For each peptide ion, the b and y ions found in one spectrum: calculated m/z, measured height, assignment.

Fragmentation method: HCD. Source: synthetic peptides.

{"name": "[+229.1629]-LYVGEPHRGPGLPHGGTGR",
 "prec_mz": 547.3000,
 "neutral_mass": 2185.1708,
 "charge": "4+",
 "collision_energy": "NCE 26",
 "peaks": [[175.119,23,"y1"],[292.649,28,"y6^2"],[333.188,3,"y3"],[341.175,22,"y7^2"],[343.254,11,"b1"],[390.210,12,"y4"],[447.231,100,"y5"],[464.924,11,"b11^3"],[465.917,18,"y14^3"],[502.619,9,"b12^3"],[506.318,15,"b2"],[534.970,6,"b13^3"],[580.656,5,"b14^3"],[581.315,6,"y12^2"],[584.290,40,"y6"],[591.335,8,"b8^2"],[605.386,9,"b3"],[619.846,5,"b9^2"],[649.845,5,"y13^2"],[652.353,3,"b17^3"],[662.407,14,"b4"],[668.372,5,"b10^2"],[681.343,18,"y7"],[696.883,46,"b11^2"],[698.371,22,"y14^2"],[753.425,92,"b12^2"],[791.450,32,"b5"],[840.938,5,"y17^2"],[922.469,6,"y18^2"],[1005.522,3,"y11"]]}

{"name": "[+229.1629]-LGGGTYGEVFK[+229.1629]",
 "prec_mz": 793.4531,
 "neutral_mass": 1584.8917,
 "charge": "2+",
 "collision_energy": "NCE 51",
 "peaks": [[343.254,100,"b1"],[376.276,52,"y1"],[400.276,48,"b2"],[457.297,47,"b3"],[514.319,51,"b4"],[523.344,23,"y2"],[615.366,48,"b5"],[751.455,10,"y4"],[778.430,14,"b6"],[835.451,16,"b7"],[964.494,5,"b8"]]}

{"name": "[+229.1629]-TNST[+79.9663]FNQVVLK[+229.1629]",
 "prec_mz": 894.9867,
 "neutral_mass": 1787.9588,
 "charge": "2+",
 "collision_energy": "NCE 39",
 "peaks": [[331.218,23,"b1"],[376.276,100,"y1"],[445.261,37,"b2"],[489.360,62,"y2"],[532.293,10,"b3"],[588.428,42,"y3"],[687.497,14,"y4"],[815.555,7,"y5"],[929.598,6,"y6"],[1076.667,8,"y7"]]}

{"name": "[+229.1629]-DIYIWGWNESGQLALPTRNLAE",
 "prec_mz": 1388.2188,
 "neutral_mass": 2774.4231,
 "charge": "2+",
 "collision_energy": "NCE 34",
 "peaks": [[345.197,54,"b1"],[458.281,50,"b2"],[602.326,5,"y5"],[621.345,100,"b3"],[703.373,2,"y6"],[734.429,82,"b4"],[800.426,49,"y7"],[913.510,13,"y8"],[920.508,28,"b5"],[977.529,21,"b6"],[984.547,11,"y9"],[1097.631,5,"y10"],[1163.609,8,"b7"],[1165.610,2,"b18^2"],[1222.632,7,"b19^2"],[1277.652,4,"b8"],[1279.174,6,"b20^2"],[1282.711,7,"y12"],[1314.692,8,"b21^2"],[1369.743,10,"y13"],[1406.694,6,"b9"],[1493.726,3,"b10"],[1498.786,6,"y14"],[1612.829,10,"y15"],[1678.806,3,"b12"],[1791.890,2,"b13"],[1798.908,5,"y16"],[1855.930,13,"y17"],[1976.011,3,"b15"]]}

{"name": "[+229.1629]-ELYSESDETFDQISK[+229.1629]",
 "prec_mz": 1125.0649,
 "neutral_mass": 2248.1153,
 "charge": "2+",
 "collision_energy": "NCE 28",
 "peaks": [[359.213,38,"b1"],[376.276,33,"y1"],[463.308,62,"y2"],[472.297,43,"b2"],[576.392,24,"y3"],[635.360,48,"b3"],[704.450,100,"y4"],[722.392,24,"b4"],[819.477,24,"y5"],[851.435,43,"b5"],[938.467,14,"b6"],[966.546,19,"y6"],[1053.494,57,"b7"],[1067.593,19,"y7"],[1182.536,19,"b8"],[1196.636,52,"y8"],[1283.584,19,"b9"],[1311.663,14,"y9"],[1398.695,19,"y10"],[1430.652,14,"b10"],[1527.738,10,"y11"],[1545.679,52,"b11"],[1614.770,14,"y12"],[1673.738,10,"b12"],[1786.822,10,"b13"]]}

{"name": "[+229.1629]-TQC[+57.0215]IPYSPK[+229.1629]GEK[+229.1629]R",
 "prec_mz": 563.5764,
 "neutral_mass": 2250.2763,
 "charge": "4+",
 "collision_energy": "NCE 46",
 "peaks": [[175.119,23,"y1"],[266.692,8,"y2^2"],[331.218,41,"b1"],[420.599,1,"y7^3"],[459.276,100,"b2"],[507.305,7,"y9^3"],[532.377,14,"y2"],[538.353,1,"y5^2"],[586.879,13,"y6^2"],[619.307,70,"b3"],[630.395,13,"y7^2"],[661.419,1,"y3"],[711.927,10,"y8^2"],[718.441,4,"y4"],[732.391,15,"b4"],[760.453,29,"y9^2"],[816.995,1,"y10^2"],[897.011,1,"y11^2"],[992.507,2,"b6"],[1172.752,3,"y6"],[1259.784,2,"y7"],[1519.900,1,"y9"]]}

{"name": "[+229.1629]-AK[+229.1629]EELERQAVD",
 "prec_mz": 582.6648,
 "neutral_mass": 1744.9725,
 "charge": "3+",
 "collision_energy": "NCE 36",
 "peaks": [[134.045,12,"y1"],[233.113,25,"y2"],[301.207,18,"b1"],[304.150,2,"y3"],[329.736,23,"b2^2"],[394.258,47,"b3^2"],[432.209,5,"y4"],[458.779,89,"b4^2"],[515.321,74,"b5^2"],[579.842,100,"b6^2"],[588.310,28,"y5"],[657.893,42,"b7^2"],[717.353,7,"y6"],[721.922,4,"b8^2"],[723.393,18,"y10^2"],[757.441,21,"b9^2"],[806.975,4,"b10^2"],[830.437,16,"y7"],[959.479,9,"y8"],[1088.522,5,"y9"]]}

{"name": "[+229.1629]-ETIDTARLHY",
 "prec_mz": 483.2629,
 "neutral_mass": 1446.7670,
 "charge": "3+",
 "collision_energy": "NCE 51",
 "peaks": [[182.081,9,"y1"],[319.140,12,"y2"],[359.213,100,"b1"],[460.260,51,"b2"],[573.345,9,"b3"],[659.362,4,"y5"],[688.371,33,"b4"],[760.410,3,"y6"],[789.419,7,"b5"],[860.456,3,"b6"]]}

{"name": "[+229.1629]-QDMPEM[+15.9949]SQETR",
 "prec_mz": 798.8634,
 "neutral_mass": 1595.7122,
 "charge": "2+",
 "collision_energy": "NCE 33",
 "peaks": [[175.119,18,"y1"],[276.167,50,"y2"],[358.229,27,"b1"],[405.209,2,"y3"],[473.256,100,"b2"],[497.219,1,"y8^2"],[533.268,6,"y4"],[604.296,41,"b3"],[620.300,6,"y5"],[701.349,2,"b4"],[830.392,17,"b5"],[977.427,4,"b6"],[993.431,10,"y8"],[1064.459,2,"b7"],[1124.471,14,"y9"],[1192.518,1,"b8"],[1239.498,5,"y10"],[1321.560,5,"b9"],[1422.608,2,"b10"]]}

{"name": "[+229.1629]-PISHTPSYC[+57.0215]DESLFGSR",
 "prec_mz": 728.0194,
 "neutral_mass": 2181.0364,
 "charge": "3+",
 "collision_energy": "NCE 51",
 "peaks": [[175.119,34,"y1"],[262.151,3,"y2"],[290.166,4,"y5^2"],[319.172,10,"y3"],[327.223,10,"b1"],[332.703,5,"b4^2"],[383.226,5,"b5^2"],[440.307,84,"b2"],[466.241,12,"y4"],[527.339,100,"b3"],[579.325,5,"y5"],[664.398,10,"b4"],[666.357,9,"y6"],[765.446,1,"b5"],[795.400,9,"y7"],[910.427,3,"y8"],[1070.457,2,"y9"]]}